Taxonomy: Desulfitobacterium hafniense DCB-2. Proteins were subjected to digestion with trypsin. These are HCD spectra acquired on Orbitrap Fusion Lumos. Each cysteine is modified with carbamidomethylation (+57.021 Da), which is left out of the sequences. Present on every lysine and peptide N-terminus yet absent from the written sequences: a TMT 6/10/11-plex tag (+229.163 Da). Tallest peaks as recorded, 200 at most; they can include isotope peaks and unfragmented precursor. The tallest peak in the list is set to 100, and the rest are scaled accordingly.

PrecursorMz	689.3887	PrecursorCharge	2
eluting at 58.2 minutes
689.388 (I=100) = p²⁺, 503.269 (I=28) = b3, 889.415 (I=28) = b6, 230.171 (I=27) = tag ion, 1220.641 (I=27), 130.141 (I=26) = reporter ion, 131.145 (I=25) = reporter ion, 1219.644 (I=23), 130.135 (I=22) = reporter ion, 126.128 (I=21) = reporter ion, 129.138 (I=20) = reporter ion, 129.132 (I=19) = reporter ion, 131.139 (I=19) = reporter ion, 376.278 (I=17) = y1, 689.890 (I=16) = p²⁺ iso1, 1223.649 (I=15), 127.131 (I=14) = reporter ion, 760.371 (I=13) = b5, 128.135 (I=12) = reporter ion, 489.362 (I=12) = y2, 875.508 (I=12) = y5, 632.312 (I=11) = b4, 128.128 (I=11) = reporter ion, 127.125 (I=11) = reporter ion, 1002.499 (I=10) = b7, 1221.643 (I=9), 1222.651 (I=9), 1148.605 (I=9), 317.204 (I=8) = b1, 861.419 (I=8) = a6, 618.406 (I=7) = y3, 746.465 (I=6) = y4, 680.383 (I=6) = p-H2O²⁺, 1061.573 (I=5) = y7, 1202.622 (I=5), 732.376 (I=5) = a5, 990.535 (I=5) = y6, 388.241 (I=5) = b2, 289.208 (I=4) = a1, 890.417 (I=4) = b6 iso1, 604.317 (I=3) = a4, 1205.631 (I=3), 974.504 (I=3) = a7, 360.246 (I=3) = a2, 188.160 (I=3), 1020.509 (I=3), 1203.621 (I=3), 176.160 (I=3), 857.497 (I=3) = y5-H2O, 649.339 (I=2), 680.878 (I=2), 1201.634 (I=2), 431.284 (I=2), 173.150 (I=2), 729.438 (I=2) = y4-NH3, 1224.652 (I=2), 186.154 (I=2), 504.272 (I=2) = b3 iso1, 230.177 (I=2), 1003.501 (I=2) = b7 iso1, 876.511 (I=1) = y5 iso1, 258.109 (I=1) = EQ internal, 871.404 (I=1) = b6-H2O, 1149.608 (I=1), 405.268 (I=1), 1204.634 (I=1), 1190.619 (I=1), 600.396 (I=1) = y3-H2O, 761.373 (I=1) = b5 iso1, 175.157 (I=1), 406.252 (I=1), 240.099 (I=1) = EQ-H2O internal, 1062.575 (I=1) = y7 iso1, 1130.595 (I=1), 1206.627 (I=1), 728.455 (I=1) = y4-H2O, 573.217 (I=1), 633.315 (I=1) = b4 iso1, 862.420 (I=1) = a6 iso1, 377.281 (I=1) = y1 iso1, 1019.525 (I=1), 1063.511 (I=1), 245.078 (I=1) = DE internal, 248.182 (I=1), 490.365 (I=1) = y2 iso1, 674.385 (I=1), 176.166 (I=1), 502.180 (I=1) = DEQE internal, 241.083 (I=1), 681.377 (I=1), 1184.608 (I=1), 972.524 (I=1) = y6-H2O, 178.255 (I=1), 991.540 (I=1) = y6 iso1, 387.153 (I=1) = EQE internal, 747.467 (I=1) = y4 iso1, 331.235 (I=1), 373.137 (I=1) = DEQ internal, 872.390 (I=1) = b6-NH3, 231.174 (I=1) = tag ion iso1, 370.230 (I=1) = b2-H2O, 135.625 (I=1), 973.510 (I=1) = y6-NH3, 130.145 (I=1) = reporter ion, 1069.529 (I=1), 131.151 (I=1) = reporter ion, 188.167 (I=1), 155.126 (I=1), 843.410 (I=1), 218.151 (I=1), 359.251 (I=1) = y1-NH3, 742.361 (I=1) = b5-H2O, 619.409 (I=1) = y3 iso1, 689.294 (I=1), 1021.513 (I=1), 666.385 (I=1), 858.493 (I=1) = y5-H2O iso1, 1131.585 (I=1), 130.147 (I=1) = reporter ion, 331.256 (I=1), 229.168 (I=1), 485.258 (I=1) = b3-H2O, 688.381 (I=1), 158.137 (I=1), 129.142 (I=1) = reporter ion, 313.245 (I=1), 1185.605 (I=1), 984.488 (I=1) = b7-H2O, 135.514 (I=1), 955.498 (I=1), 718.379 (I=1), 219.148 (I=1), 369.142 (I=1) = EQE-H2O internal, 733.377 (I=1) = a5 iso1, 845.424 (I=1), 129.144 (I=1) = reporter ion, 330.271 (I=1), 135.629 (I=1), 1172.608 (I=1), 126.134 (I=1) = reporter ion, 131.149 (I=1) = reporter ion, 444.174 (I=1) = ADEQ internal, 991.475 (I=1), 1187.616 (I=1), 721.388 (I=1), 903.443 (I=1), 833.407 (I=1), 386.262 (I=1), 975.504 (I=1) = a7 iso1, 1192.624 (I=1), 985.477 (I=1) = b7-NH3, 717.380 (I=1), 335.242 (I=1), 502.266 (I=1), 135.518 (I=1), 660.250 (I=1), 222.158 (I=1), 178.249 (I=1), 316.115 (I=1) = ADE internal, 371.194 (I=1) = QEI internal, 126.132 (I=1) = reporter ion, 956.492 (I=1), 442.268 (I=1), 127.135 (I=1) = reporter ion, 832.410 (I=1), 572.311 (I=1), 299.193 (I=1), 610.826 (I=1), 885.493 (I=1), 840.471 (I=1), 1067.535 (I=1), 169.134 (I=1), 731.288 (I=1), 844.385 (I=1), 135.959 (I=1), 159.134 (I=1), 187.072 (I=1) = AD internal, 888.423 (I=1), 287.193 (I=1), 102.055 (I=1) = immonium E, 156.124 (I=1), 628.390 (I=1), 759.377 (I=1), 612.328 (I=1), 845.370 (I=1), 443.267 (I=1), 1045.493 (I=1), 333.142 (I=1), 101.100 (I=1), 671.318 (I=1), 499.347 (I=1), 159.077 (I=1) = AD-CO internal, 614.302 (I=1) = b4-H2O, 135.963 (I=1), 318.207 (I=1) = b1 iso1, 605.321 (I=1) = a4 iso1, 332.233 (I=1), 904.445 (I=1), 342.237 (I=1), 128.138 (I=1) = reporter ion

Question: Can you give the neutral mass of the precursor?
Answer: 1376.763 Da, where the mass equals 2 times (m/z − 1.00728).

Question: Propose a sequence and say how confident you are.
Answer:
- SADEQEIK, 0.99

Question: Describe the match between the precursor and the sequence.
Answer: The m/z calculates to 689.3849, so the error is +5.5 ppm.

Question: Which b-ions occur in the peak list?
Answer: b1, b2, b3, b4, b5, b6 and b7.

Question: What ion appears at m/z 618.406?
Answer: The ion y3 gives the peak at m/z 618.406; it corresponds to the last 3 residues (EIK), charge 1+.

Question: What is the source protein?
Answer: Chaperone protein DnaJ (dnaJ, B8FUN3), residues 14 to 21.